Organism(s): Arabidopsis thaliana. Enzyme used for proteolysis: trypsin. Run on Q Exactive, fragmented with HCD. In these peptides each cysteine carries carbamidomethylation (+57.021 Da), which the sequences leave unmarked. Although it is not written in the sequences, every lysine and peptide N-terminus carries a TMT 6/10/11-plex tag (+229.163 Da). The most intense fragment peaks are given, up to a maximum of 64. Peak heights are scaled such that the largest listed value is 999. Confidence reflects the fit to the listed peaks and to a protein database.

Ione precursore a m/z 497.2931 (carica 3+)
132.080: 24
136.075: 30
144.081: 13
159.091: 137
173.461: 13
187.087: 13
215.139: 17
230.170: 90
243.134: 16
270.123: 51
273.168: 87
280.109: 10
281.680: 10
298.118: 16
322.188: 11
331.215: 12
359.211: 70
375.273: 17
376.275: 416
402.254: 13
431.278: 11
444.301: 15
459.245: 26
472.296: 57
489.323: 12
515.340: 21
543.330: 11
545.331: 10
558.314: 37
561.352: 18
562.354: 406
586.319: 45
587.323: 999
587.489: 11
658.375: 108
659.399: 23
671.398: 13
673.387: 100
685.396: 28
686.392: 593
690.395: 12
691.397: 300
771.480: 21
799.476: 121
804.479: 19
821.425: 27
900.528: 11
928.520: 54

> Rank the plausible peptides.
EIDVIEWK
Estimated probability: 99%

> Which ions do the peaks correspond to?
y1: 376.275
y2: 562.354
y2++: 281.680
y3: 691.397
y4: 804.479
b1: 359.211
b2: 472.296
b3: 587.323
b4: 686.392
b5: 799.476
b6: 928.520
y2-NH3: 545.331
y2-NH3++: 273.168
y3-H2O: 673.387
a1: 331.215
a2: 444.301
a5: 771.480
a6: 900.528
int IE-CO: 215.139
int IE: 243.134
imm W: 159.091
cleaved tag: 230.170